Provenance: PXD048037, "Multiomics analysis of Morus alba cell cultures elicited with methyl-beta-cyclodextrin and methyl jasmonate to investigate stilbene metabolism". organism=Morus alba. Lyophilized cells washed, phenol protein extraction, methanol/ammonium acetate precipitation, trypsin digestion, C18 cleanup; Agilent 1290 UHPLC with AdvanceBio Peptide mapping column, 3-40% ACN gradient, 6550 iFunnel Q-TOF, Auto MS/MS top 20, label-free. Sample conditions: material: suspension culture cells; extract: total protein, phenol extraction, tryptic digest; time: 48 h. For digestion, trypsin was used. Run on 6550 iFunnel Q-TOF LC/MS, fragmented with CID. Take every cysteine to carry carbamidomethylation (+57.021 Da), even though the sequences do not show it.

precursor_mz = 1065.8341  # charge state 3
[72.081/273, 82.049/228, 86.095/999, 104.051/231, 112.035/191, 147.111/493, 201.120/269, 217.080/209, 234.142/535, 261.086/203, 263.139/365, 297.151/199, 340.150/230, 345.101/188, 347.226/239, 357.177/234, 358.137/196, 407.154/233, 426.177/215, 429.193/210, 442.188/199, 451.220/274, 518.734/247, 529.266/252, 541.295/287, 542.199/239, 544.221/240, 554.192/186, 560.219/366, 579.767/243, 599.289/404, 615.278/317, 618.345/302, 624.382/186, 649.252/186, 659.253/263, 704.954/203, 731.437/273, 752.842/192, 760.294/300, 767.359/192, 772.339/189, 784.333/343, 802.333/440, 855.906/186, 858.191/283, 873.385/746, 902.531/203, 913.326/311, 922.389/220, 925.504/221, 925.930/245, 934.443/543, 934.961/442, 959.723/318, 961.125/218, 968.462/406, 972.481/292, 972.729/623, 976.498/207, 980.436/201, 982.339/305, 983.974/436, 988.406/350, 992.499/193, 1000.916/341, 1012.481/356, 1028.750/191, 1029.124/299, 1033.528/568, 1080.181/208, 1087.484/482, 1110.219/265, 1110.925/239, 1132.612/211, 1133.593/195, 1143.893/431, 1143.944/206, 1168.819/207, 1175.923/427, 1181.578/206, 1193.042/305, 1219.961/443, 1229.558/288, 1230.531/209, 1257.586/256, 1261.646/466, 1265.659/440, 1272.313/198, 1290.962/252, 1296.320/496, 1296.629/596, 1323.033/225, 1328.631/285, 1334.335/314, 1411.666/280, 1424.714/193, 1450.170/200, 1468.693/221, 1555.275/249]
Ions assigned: y1 at 147.111; y2 at 234.142; y3 at 347.226; y6 at 618.345; y7 at 731.437; y9 at 976.498; y10 at 1033.528; y11 at 1132.612; y12 at 1261.646; y13 at 1424.714; y18^2 at 934.443; y19^2 at 983.974; b5 at 560.219; b7 at 802.333; b8 at 873.385; b9 at 988.406; b10 at 1087.484; b12 at 1229.558; b13 at 1328.631; y18-17^2 at 925.930; b3-18 at 340.150; b5-18 at 542.199; b7-18 at 784.333; b15-18 at 1468.693; a2 at 201.120; ADVA internal at 357.177; NYE internal at 407.154; immonium V at 72.081; immonium L/I at 86.095; immonium M at 104.051
Proposed peptides:
1) EVEDSELADVAAVSAGNNYEVGNMIAEALSK, probability 0.99
PTMs: none
Elemental formula: C134H215N35O53S
Precursor mass error: -3.8 ppm
Explained intensity: 37%
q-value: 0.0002